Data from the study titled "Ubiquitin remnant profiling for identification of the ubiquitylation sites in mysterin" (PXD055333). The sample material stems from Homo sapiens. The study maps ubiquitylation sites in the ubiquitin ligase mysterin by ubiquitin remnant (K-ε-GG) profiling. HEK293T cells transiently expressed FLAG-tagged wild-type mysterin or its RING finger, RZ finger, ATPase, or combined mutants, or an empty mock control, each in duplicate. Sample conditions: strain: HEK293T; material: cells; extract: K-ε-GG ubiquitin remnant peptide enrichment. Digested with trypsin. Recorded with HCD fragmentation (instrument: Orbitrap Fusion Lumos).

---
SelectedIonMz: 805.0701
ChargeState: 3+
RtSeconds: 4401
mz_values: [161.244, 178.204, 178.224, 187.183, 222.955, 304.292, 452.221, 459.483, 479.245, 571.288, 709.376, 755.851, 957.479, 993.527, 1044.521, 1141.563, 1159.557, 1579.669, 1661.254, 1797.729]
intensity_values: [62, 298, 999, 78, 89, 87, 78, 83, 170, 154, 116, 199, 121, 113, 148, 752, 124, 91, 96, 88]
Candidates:
1) VEGSSK(gg)ESAGLIPSPELQEWR	60%
2) something unlisted	40%
Measured neutral mass: 2412.188 Da
Labelled peaks: 1141.563 y9, 479.245 y7++, 571.288 y9++, 1044.521 y8, 1159.557 b11, 957.479 y7